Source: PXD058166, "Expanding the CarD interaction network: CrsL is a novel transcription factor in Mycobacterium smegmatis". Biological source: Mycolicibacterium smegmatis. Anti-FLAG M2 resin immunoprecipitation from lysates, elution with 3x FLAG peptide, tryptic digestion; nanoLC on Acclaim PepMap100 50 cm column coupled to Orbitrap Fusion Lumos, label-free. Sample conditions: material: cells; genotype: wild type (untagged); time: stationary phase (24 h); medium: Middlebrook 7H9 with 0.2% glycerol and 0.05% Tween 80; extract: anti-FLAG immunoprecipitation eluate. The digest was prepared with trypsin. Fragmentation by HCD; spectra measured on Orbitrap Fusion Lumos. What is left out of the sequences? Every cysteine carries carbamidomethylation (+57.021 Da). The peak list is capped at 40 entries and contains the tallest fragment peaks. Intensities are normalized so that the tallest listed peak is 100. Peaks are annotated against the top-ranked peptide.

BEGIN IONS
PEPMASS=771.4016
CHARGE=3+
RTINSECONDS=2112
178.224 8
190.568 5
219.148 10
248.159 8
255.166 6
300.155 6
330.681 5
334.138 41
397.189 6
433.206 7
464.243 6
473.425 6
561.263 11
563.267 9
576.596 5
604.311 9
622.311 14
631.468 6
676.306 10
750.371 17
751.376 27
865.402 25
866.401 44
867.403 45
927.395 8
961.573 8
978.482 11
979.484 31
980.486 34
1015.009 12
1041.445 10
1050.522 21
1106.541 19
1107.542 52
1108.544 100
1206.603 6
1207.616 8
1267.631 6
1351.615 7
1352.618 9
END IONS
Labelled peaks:
248.159 y(2)
676.306 y(12)++
927.395 y(8)
961.573 b(9)
1015.009 y(18)++
1041.445 y(9)
1351.615 y(12)
1352.618 y(12) M+1
Putative peptide: AVIDALKIHPNVNASYNEDTK
ID confidence: 90%
PTMs: none; Chemical formula: C101H162N28O34; Intensity explained: 11%; Cleavages seen: 5 of 20; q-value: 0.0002; Source protein: Dihydrolipoamide acetyltransferase component of pyruvate dehydrogenase complex (sucB, I7GD73); Location: 413-433; Neutral mass: 2311.183 Da
Probably mixed in: ADFVGAIDQGTTSTR, 2+, precursor 769.88. Ions: b(3) 334.138, b(4) 433.206, y(4) 464.243, b(6) 561.263, y(6) 622.311, y(7) 750.371, y(8) 865.402, y(9) 978.482, y(11) 1106.541